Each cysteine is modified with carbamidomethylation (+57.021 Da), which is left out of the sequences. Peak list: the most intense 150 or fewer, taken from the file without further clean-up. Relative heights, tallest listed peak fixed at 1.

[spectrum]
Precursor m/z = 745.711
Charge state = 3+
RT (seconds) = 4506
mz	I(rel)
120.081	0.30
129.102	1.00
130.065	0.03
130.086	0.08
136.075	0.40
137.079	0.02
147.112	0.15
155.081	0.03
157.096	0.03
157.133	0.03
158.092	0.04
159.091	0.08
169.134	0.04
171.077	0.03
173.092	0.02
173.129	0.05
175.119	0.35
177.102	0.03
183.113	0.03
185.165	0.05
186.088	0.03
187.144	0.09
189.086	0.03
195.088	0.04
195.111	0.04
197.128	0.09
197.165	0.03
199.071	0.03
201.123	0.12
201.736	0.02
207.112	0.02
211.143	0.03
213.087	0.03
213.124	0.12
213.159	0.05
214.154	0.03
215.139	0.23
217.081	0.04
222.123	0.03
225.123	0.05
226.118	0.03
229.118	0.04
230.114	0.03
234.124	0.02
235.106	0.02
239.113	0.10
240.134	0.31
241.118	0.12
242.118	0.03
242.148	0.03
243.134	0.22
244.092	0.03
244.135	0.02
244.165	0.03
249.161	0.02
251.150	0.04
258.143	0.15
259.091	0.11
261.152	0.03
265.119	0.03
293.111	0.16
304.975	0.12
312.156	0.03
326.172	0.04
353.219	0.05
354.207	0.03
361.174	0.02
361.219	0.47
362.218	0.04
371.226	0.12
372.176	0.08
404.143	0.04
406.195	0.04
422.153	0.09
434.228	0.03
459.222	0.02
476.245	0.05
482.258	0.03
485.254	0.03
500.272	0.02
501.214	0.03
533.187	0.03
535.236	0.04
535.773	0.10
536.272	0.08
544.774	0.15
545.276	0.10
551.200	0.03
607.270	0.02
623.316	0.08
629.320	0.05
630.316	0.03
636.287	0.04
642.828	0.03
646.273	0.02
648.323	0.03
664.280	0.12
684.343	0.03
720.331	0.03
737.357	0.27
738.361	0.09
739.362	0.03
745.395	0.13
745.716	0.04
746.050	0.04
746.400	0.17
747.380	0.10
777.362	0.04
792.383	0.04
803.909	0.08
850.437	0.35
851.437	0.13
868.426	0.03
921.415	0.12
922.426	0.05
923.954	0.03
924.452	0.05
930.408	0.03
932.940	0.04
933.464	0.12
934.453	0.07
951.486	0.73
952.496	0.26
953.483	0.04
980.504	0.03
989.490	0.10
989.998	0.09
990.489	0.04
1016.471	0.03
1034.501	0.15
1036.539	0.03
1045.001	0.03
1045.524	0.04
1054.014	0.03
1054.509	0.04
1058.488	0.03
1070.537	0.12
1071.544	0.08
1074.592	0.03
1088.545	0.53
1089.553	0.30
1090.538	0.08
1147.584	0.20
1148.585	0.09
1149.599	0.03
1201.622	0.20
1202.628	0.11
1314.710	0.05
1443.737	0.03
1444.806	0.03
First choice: KEIEEYELLHTLNFDSVR
Chance of being right: 99%
Close rivals: none
Explained intensity: 68% | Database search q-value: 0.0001 | Protein match: Phospholipid-transporting ATPase 11C (Atp11c, Q9QZW0) | Position in protein: 527-544 | Organism: Mus musculus
Annotated peaks:
  951.486 y8
  1088.545 y9
  361.219 y3
  136.075 Imm-Y
  850.437 y7
  175.119 y1
  240.134 b2-H2O
  120.081 Imm-F
  1089.553 y9 M+1
  737.357 y6
  952.496 y8 M+1
  215.139 int(TL)
  243.134 int(EI)
  1201.622 y10
  1147.584 b9
  293.111 int(EY)
  544.774 y9^2
  1034.501 b8
  258.143 b2
  851.437 y7 M+1
  921.415 b7
  1070.537 y9-H2O
  371.226 b3
  933.464 y8-H2O
  241.118 b2-NH3
  1202.628 y10 M+1
  259.091 int(EE)
  535.773 y9-H2O^2
  239.113 int(HT)
  545.276 y9^2 M+1
  989.490 y16^2
  422.153 int(EEY)
  1148.585 b9 M+1
  197.128 int(TL-H2O)
  989.998 y16^2 M+1
  738.361 y6 M+1
  187.144 int(TL-CO)
  372.176 int(EIE)
  623.316 y5
  536.272 y9-H2O^2 M+1
  803.909 y13^2
  1071.544 y9-H2O M+1
  934.453 y8-NH3
  924.452 y15-NH3^2
  225.123 int(EI-H2O)
  1314.710 y11
  922.426 b7 M+1
  476.245 y4
  353.219 b3-H2O
  629.320 b5
  1054.509 y17^2 M+1
  404.143 int(EEY-H2O)
  158.092 y1-NH3
  535.236 int(IEEY)
  406.195 int(YEL)
  792.383 b6
  932.940 y15^2
  251.150 int(LH)
  501.214 int(EIEE)
  1045.001 y17-H2O^2
  739.362 y6 M+2
  720.331 y6-NH3
  642.828 b10^2
  482.258 b4-H2O
  1054.014 y17^2
  923.954 y15-H2O^2
  1443.737 y12
  312.156 y5^2
  265.119 int(EY-CO)
  868.426 y14^2
  684.343 b11-H2O^2
  230.114 y4-NH3^2
  244.135 int(EI) M+1
  459.222 y4-NH3
  500.272 b4
  137.079 Imm-Y M+1

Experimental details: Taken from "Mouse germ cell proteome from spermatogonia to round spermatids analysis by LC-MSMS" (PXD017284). The sample under study is from Mus musculus. Sample conditions: material: male germ cells; fraction: fraction 2. The proteins underwent trypsin digestion. Acquisition: HCD on Q Exactive HF.